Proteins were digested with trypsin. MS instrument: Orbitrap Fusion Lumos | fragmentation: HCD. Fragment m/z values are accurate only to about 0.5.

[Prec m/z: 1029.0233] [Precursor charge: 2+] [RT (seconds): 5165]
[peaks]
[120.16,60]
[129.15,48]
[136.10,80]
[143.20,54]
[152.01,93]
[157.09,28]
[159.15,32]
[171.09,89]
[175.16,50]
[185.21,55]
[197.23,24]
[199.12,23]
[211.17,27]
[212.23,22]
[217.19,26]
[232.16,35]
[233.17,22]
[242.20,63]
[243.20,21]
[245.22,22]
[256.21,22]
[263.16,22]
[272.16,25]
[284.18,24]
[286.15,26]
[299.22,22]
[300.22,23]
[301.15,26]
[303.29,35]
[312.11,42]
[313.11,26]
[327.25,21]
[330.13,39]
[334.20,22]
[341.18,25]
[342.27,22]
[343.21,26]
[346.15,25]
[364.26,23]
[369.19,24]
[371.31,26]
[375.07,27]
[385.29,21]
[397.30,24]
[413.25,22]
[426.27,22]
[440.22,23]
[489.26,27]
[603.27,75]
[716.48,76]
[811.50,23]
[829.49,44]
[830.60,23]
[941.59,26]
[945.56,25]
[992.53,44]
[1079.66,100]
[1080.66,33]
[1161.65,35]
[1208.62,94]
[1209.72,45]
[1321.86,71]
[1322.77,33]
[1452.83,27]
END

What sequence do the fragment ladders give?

The precursor sits at m/z 1029.0233 with charge 2+, so the neutral mass is 2056.032 Da.

The y-ion series, read from the C-terminus, with a start of 19.018 (water plus a proton):
y1 175.16: +156.14 = R
y2 232.16: +57.00 = G
y3 303.29: +71.13 = A
y ion 489.26: +185.97 = a gap, perhaps W, or A + D, or E + G, or S + V
y ion 603.27: +114.01 = N
y ion 716.48: +113.21 = L/I
y ion 829.49: +113.01 = L/I
y ion 992.53: +163.04 = Y
y ion 1079.66: +87.13 = S
y ion 1208.62: +128.96 = E
y ion 1321.86: +113.24 = L/I
y ion 1452.83: +130.97 = M
Mass difference, last y ion to MH+: 604.21 = an unresolved gap

b series, N-terminal residue first, counted from a proton (1.007):
b2 171.09: +170.08 = a gap, perhaps A + V, or G + L/I
b3 242.20: +71.11 = A

b 242.20 plus y 1452.83 differs from the neutral mass plus two protons by 363.02 = an unresolved gap

That gives [170.08 Da]A[363.02 Da]MLESYLLN[185.97 Da]AGR; these steps do not settle the rest. Each L may be isoleucine.

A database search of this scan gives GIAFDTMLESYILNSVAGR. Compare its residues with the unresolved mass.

GI accounts for the 170.08 gap (calc. 170.106).
FDT accounts for the 363.02 gap (calc. 363.143).
SV accounts for the 185.97 gap (calc. 186.100).
The peptide's calculated mass is 2056.030 Da.

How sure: 0.99
Annotation: y10 (1079.66), y11 (1208.62), b2 (171.09), immonium Y (136.10), y7 (716.48), y6 (603.27), y12 (1321.86), b3 (242.20), immonium F (120.16), a2 (143.20), y1 (175.16), y11 isotope (1209.72), y8 (829.49), y9 (992.53), y3 (303.29), y2 (232.16), y12 isotope (1322.77), y10 isotope (1080.66), y1-H2O (157.09), y5 (489.26), y13 (1452.83), b4-H2O (371.31), y3-NH3 (286.15), y8-H2O (811.50), y8 isotope (830.60), y4-NH3 (385.29)